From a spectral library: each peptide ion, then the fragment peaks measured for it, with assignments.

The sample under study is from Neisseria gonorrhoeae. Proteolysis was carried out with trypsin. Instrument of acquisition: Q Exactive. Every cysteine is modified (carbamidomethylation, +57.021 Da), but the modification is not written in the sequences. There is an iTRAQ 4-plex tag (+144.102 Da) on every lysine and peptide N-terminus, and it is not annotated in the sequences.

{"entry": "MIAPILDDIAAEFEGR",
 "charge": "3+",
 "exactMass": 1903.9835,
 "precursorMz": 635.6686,
 "peaks": [[120.0810,9.6,"imm F"],[143.0816,5.1,"AA internal"],[145.1089,8.8,"intact tag"],[158.0925,7.3,"y1-NH3+"],[175.1190,8.2,"y1+"],[183.1492,4.8],[201.0869,5.1,"AE internal"],[201.1234,7.3,"LD-CO internal"],[229.1183,9.8,"LD internal"],[229.2082,13.5],[231.2150,16.2],[232.1404,21.9,"y2+"],[233.2216,18.8],[248.1557,6.6,"a1+"],[249.1235,7.3,"EF-CO internal"],[272.1243,5.4,"AAE internal"],[276.1503,21.5,"b1+"],[277.1181,5.9,"EF internal"],[291.2150,10.8],[344.1460,15.1,"LDD internal"],[361.1831,5.3,"y3+"],[361.2391,5.3,"a2+"],[389.1794,6.3],[389.2342,24.7,"b2+"],[460.2718,100.0,"b3+"],[508.2523,27.0,"y4+"],[554.2820,11.2,"PILDD internal"],[557.3246,21.1,"b4+"],[637.2932,22.3,"y5+"],[642.4139,10.6,"a5+"],[670.4080,69.0,"b5+"],[708.3307,51.6,"y6+"],[779.3678,85.3,"y7+"],[783.4966,7.6,"b6+"],[892.4500,12.6,"y8+"],[1007.4791,8.1,"y9+"],[1013.5463,38.4,"b8+"],[1122.5096,10.9,"y10+"],[1236.6597,9.8],[2328.2058,13.2]]}
Posterior probability: 0.99